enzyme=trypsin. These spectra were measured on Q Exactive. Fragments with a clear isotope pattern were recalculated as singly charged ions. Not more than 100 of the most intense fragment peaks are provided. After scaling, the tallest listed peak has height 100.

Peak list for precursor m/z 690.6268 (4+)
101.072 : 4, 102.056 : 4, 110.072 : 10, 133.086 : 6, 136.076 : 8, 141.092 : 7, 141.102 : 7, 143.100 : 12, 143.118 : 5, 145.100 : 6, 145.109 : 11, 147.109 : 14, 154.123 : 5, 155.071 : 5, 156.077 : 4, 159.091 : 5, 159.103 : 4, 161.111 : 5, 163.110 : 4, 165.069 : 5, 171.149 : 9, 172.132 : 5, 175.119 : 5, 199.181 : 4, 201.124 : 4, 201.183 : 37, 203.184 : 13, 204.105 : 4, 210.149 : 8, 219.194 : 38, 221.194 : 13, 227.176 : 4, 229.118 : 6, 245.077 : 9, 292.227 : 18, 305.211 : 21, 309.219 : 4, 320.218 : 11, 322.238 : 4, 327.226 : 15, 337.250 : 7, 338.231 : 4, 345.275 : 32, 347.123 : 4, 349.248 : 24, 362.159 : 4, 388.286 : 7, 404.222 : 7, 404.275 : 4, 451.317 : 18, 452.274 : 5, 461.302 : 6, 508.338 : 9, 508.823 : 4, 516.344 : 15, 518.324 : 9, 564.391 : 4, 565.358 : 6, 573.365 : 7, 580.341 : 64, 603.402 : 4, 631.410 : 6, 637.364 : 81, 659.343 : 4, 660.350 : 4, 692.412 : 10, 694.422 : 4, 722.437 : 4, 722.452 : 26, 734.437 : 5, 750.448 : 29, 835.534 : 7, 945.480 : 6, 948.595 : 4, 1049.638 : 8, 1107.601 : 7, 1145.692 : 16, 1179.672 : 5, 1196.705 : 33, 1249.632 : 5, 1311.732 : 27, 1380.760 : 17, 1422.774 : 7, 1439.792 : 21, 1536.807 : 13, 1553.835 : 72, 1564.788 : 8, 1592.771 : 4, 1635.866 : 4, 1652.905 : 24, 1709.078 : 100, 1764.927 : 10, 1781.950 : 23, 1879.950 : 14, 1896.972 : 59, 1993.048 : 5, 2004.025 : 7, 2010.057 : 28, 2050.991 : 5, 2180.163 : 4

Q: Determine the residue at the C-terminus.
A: K, lysine.

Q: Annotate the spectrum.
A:
m/z 101.072: immonium Q
m/z 102.056: immonium E
m/z 199.181: int LI-CO
m/z 201.124: int ID-CO
m/z 227.176: int LI
m/z 229.118: int ID
m/z 245.077: int DE
m/z 305.211: whole tag
m/z 451.317: y1
m/z 516.344: b2-CH4SO
m/z 565.358: y2
m/z 573.365: b3-CH4SO
m/z 580.341: b2
m/z 637.364: b3
m/z 722.452: a4
m/z 750.448: b4
m/z 948.595: y5
m/z 1049.638: y6
m/z 1107.601: b7
m/z 1179.672: y7-NH3
m/z 1196.705: y7
m/z 1311.732: y8
m/z 1422.774: y9-NH3
m/z 1439.792: y9
m/z 1536.807: y10-NH3
m/z 1553.835: y10
m/z 1635.866: y11-NH3
m/z 1652.905: y11
m/z 1764.927: y12-NH3
m/z 1781.950: y12
m/z 1879.950: y13-NH3
m/z 1896.972: y13
m/z 2010.057: y14
m/z 2180.163: y16

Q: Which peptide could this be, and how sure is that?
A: M(ox)K(itraq8)GLIDEVNQDFTNRINK(itraq8), 99%

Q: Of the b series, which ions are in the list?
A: b2, b3, b4 and b7.